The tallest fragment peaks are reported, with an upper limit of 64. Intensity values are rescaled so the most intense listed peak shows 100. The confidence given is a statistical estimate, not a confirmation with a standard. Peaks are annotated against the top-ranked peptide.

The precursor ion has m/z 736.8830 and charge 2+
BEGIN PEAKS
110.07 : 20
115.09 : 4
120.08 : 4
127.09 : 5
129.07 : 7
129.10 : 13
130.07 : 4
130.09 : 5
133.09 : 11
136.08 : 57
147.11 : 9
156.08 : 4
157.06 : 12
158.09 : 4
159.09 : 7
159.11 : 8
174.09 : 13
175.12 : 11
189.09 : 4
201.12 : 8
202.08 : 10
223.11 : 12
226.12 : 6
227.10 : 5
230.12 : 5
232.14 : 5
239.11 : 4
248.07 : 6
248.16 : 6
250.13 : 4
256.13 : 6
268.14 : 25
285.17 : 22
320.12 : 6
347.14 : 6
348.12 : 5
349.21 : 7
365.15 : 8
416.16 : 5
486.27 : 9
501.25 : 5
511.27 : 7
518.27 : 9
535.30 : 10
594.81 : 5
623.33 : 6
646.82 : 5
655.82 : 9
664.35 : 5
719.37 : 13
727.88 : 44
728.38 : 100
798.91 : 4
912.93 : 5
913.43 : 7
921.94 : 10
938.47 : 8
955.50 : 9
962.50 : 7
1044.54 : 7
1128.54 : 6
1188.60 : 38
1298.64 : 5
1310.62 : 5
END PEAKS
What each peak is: y1 (175.12), y2 (232.14), y4 (535.30), y5 (664.35), y8 (962.50), y10 (1188.60), y10++ (594.81), b2 (285.17), b4 (511.27), b8 (938.47), b9 (1128.54), b11 (1298.64), y1-NH3 (158.09), y4-NH3 (518.27), b2-NH3 (268.14), precursor-H2O++ (727.88), precursor-NH3++ (728.38), int. PE (227.10), int. EW(+3.99) (320.12), imm(W) (159.09)
Ranking:
* QRPEQGLEW(+3.99)IGR (90%)
Formula: C63H101N21O20
Intensity explained: 47%
Backbone bonds with an ion: 7 of 11
Precursor neutral mass: 1471.751 Da
Order taken from the database: Q1-R2, P3-E4, Q5-L7

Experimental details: The enzyme used for digestion was trypsin. Instrument and fragmentation method: Q Exactive HF, HCD.